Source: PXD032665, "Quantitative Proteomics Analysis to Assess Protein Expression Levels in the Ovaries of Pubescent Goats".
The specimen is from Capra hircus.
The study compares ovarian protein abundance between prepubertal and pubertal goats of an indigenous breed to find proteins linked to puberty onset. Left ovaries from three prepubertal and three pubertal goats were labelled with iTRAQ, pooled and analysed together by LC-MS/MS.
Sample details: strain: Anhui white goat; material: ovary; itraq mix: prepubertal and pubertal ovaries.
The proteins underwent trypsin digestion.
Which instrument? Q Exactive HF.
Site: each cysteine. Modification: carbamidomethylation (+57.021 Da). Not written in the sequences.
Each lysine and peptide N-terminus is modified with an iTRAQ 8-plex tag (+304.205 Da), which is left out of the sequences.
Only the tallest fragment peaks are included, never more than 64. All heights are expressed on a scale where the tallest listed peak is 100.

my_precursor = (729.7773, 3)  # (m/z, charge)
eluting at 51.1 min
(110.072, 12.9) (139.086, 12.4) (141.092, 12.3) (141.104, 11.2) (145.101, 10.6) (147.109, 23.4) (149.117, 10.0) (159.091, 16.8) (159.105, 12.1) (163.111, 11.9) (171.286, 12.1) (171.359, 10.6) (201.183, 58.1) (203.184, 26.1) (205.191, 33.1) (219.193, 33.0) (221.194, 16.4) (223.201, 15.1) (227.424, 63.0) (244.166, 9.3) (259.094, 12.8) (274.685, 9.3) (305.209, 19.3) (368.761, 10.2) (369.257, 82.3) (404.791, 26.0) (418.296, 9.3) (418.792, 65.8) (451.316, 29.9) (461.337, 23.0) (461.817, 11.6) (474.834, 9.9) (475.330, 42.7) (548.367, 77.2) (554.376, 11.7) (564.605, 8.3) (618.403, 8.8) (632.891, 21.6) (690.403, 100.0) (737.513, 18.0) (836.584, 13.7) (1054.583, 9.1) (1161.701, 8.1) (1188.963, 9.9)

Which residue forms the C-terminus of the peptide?
Lysine (K)

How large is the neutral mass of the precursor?
Using (m/z − 1.00728) × 3, the mass is 2186.310 Da.

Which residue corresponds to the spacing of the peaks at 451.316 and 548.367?
Gap 97.051: proline (P), residue mass 97.053.

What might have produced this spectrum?
1) KVIWEDIFPK (very high, 99%)

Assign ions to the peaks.
y1: 451.32
y2: 548.37
y2++: 274.69
b1: 737.51
b1++: 369.26
b2: 836.58
b2++: 418.79
b3++: 475.33
b5++: 632.89
b6++: 690.40
W immonium: 159.09
whole tag: 305.21